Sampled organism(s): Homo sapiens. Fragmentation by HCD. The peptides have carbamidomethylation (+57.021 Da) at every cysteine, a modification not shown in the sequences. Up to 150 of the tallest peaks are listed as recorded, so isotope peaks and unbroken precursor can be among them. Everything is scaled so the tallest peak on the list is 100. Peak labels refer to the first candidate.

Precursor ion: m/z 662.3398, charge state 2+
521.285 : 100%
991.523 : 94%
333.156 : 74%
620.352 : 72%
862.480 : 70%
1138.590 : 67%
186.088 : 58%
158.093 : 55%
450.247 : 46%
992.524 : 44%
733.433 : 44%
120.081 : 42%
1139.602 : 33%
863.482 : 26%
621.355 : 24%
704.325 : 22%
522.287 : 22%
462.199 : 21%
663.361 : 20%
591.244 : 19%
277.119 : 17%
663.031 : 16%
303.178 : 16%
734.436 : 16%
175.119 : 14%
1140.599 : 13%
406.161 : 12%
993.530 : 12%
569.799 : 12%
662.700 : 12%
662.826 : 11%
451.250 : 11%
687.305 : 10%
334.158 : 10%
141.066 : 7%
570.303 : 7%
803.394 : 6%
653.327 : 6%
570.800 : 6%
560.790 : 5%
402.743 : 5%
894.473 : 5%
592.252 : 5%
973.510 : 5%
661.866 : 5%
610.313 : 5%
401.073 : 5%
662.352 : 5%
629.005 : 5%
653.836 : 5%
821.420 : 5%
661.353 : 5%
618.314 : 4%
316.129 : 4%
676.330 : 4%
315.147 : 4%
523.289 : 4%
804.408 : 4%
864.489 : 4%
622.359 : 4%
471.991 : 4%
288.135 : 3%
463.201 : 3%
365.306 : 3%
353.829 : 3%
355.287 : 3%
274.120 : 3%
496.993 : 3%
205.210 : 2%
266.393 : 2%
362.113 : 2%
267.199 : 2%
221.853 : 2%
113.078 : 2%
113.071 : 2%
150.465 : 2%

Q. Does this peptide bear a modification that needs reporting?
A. No modification to report.

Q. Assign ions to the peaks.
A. 521.285 = y4, 991.523 = y8, 333.156 = b3, 620.352 = y5, 862.480 = y7, 1138.590 = y9, 186.088 = b2, 158.093 = a2, 450.247 = y3, 992.524 = y8 13C, 733.433 = y6, 120.081 = immonium F, 1139.602 = y9 13C, 863.482 = y7 13C, 621.355 = y5 13C, 704.325 = b6, 522.287 = y4 13C, 462.199 = b4, 591.244 = b5, 277.119 = internal FE, 303.178 = y2, 734.436 = y6 13C, 175.119 = y1, 1140.599 = y9 13C2, 406.161 = internal FEE, 993.530 = y8 13C2, 569.799 = y9(2+), 451.250 = y3 13C, 687.305 = b6-NH3, 334.158 = b3 13C, 570.303 = y9(2+) 13C, 803.394 = b7, 653.327 = p-H2O(2+), 570.800 = y9(2+) 13C2, 560.790 = y9-H2O(2+), 592.252 = b5 13C, 973.510 = y8-H2O, 316.129 = b3-NH3, 676.330 = a6, 315.147 = b3-H2O, 523.289 = y4 13C2, 864.489 = y7 13C2, 622.359 = y5 13C2, 463.201 = b4 13C

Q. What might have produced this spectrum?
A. NAFEELVAFQR, confident

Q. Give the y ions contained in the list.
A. y1, y2, y3, y4, y5, y6, y7, y8 and y9.

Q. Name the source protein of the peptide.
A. DNA replication licensing factor MCM3 (MCM3, P25205), residues 68 to 78.

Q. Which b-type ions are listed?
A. b2, b3, b4, b5, b6 and b7.

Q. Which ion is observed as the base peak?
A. m/z 521.285 is identified as y4, representing the last 4 residues (AFQR), charge 1+.